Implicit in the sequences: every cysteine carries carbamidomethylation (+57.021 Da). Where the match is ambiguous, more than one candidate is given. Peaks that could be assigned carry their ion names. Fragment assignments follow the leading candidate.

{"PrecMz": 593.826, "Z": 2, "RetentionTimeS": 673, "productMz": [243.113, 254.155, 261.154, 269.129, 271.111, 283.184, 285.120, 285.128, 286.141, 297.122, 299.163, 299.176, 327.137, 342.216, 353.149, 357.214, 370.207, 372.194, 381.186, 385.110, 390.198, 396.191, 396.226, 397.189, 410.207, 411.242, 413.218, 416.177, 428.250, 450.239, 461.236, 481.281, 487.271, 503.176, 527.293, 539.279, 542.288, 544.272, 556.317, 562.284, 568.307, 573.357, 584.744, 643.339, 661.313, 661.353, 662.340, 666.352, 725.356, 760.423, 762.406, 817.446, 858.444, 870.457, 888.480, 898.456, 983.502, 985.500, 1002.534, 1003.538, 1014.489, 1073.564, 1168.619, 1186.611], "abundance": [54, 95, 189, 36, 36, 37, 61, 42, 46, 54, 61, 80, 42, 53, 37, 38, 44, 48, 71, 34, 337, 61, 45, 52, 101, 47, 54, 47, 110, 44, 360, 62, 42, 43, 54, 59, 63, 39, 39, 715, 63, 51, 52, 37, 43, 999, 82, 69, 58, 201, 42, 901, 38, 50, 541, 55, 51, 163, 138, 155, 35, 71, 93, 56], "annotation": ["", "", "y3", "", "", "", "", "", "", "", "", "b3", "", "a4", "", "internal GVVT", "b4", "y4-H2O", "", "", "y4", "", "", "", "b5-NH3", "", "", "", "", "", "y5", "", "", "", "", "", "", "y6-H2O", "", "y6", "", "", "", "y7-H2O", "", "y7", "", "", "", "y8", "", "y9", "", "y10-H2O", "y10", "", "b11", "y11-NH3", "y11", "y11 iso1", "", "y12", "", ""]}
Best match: LANAGVVTAEGGK (99%)
Elemental formula: C50H87N15O18 | Matched intensity: 70% | Bond coverage: 11 of 12 | Measured neutral mass: 1185.637 Da | Residues the ladder does not order: G12-K13

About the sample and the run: Proteins were digested with trypsin. MS instrument: timsTOF Pro.